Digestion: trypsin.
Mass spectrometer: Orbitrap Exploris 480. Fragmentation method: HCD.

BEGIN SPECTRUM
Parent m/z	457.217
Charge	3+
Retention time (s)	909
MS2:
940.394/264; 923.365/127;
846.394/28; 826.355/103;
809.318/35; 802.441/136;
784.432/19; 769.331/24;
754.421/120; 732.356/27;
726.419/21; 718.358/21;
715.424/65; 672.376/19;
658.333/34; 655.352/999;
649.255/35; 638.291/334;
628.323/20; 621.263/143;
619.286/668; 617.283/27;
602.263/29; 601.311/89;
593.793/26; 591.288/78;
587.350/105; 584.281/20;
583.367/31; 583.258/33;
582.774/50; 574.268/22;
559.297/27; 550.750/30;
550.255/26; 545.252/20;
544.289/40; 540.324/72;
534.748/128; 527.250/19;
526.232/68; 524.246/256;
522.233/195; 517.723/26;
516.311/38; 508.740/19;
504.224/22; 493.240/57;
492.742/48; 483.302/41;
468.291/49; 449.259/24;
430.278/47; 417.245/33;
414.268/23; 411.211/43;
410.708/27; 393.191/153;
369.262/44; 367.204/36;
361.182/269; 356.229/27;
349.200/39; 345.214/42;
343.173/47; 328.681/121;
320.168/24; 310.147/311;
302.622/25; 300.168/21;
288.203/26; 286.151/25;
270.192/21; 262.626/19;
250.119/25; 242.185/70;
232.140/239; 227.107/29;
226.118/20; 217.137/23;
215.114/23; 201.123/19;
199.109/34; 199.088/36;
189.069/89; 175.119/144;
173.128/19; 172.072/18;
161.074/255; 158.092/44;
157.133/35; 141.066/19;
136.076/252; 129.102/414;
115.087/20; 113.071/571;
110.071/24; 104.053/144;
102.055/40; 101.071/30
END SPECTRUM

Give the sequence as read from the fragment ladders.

Since the precursor at m/z 457.217 has charge 3+, its neutral mass is 1368.629 Da.

y series, read from the C-terminus, beginning at water plus a proton (19.018):
y1 175.119: +156.101 = R
y2 232.140: +57.021 = G
y3 361.182: +129.042 = E
y4 524.246: +163.064 = Y
y5 638.291: +114.045 = N
y6 769.331: +131.040 = M
y7 826.355: +57.024 = G
y8 940.394: +114.039 = N
Between the last y ion and the whole peptide (MH+): 429.24 = residues not identified by this step

Here is the b series, read from the N-terminus and starting from a proton (1.007):
b2 189.069: +188.062 = tentatively G + M, or S + T, order unknown
b 544.289: +355.220 = residues not identified by this step
b 601.311: +57.022 = G
b 732.356: +131.045 = M
b 846.394: +114.038 = N

Across the two ladders, b 189.069 to the complement of y 940.394: 241.18 = tentatively K + L/I, order unknown

The steps fix [gap 188.062][gap 241.18]NGMNYEGR, where a mass stands for residues that they leave open.

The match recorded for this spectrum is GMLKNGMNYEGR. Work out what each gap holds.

Gap 188.062 -> GM (188.062)
Gap 241.18 -> LK (241.179)
Peptide mass: 1368.628 Da (calculated).

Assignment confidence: 99%
Interpreted peaks: 638.291 [y5]; 361.182 [y3]; 940.394 [y8]; 524.246 [y4]; 161.074 [a2]; 136.076 [imm(Y)]; 232.140 [y2]; 104.053 [imm(M)]; 175.119 [y1]; 621.263 [y5-NH3]; 534.748 [y9++]; 923.365 [y8-NH3]; 826.355 [y7]; 601.311 [b6]; 189.069 [b2]; 591.288 [y10++]; 526.232 [y9-NH3++]; 582.774 [y10-NH3++]; 343.173 [y3-H2O]; 158.092 [y1-NH3]; 102.055 [imm(E)]; 544.289 [b5]; 809.318 [y7-NH3]; 846.394 [b8]; 732.356 [b7]; 356.229 [int(LKN)]; 769.331 [y6]; 215.114 [y2-NH3]; 300.168 [int(KNG)]; 584.281 [b6-NH3]; 262.626 [y4++]